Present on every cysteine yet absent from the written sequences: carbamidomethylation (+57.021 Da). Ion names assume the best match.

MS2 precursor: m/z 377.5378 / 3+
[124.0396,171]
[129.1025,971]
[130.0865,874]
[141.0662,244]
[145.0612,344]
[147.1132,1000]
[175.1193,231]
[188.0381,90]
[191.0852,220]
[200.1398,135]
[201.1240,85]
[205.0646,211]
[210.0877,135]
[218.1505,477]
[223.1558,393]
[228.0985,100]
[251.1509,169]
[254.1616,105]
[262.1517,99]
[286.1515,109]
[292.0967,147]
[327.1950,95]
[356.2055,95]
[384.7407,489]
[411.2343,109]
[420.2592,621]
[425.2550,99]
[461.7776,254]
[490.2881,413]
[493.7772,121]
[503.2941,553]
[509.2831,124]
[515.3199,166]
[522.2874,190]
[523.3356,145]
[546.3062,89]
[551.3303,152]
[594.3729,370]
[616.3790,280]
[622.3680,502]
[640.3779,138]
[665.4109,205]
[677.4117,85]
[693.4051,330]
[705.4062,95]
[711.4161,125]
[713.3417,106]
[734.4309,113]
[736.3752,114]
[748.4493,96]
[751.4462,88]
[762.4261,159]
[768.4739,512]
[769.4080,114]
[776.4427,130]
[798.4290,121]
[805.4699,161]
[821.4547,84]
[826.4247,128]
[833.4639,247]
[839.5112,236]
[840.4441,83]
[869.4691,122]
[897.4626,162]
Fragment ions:
147.1132,y1
129.1025,y1-H2O
130.0865,y1-NH3
420.2592,y8++
768.4739,y7
622.3680,int(PRPSLA)
384.7407,y7++
218.1505,y2
490.2881,y10-CH4SO++
145.0612,b2
461.7776,y9-CH4SO++
839.5112,y8
522.2874,y10++
515.3199,y5
551.3303,int(PRPSL)
292.0967,b3
200.1398,y2-H2O
493.7772,y9++
736.3752,b8-CH4SO
713.3417,b7
228.0985,b3-CH4SO
356.2055,parent-CH4SO+++
751.4462,y7-NH3
201.1240,y2-NH3
Ranked matches:
1. SGM[Oxidation]APRPSLAK (99%)
Modifications: oxidation on M3
Monoisotopic mass: 1129.5914 Da
Bond coverage: 8 of 10
Species: Homo sapiens

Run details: The material is from Homo sapiens. Conditions of this sample: clinical group: histologically normal; time: fetal; material: liver; extract: basic reversed-phase peptide fractionation; method: basic reversed-phase fractionation, LTQ Orbitrap Elite; fraction: 22. The technique used to fragment the peptides was HCD.